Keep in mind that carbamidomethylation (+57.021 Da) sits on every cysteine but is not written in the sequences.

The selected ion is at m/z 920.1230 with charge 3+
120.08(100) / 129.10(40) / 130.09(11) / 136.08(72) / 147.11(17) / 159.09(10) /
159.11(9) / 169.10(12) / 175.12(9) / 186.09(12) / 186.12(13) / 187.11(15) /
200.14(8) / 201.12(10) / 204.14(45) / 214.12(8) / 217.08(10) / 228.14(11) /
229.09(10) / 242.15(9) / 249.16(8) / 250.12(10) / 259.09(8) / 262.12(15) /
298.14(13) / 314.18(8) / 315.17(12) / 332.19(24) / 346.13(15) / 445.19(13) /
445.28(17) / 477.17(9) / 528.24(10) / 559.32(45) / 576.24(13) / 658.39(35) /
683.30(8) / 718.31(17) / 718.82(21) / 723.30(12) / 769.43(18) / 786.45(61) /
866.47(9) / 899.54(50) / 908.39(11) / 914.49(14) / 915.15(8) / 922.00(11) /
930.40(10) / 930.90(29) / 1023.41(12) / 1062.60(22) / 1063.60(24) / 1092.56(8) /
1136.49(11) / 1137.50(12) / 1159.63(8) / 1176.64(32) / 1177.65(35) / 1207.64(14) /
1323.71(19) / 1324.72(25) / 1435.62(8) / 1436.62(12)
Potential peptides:
  VSEEMFNADINNAFNYIQVNLQGK [99%]
Modified residues: none | Backbone bonds with an ion: 18 of 23 | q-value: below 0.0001 | From protein: EndoU domain-containing protein (101740108, A0A8R2APU2) | Location: 89-112 | Species: Bombyx mori | Precursor neutral mass: 2757.347 Da | Order taken from the database: V1-S2, N7-A8, N11-A13
Marked peaks:
120.08 → immonium F
129.10 → y1-H2O
130.09 → y1-NH3
136.08 → immonium Y
147.11 → y1
159.11 → a2
169.10 → b2-H2O
186.09 → int NA
186.12 → y2-H2O
187.11 → b2
200.14 → int IN-CO
204.14 → y2
214.12 → int VN
217.08 → int SE
228.14 → int IN
229.09 → int NN
242.15 → int IQ
259.09 → int EE
262.12 → int FN
298.14 → b3-H2O
314.18 → y3-H2O
315.17 → y3-NH3
332.19 → y3
346.13 → int SEE
445.19 → b4
445.28 → y4
477.17 → int SEEM
559.32 → y5
576.24 → b5
658.39 → y6
723.30 → b6
769.43 → y7-NH3
786.45 → y7
899.54 → y8
908.39 → b8
1023.41 → b9
1062.60 → y9
1063.60 → y9 iso1
1136.49 → b10
1137.50 → b10 iso1
1176.64 → y10
1177.65 → y10 iso1
1323.71 → y11
1324.72 → y11 iso1
1435.62 → b13
1436.62 → b13 iso1

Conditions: The material is from Bombyx mori. Proteins were subjected to digestion with trypsin. Acquisition: HCD on Q Exactive HF.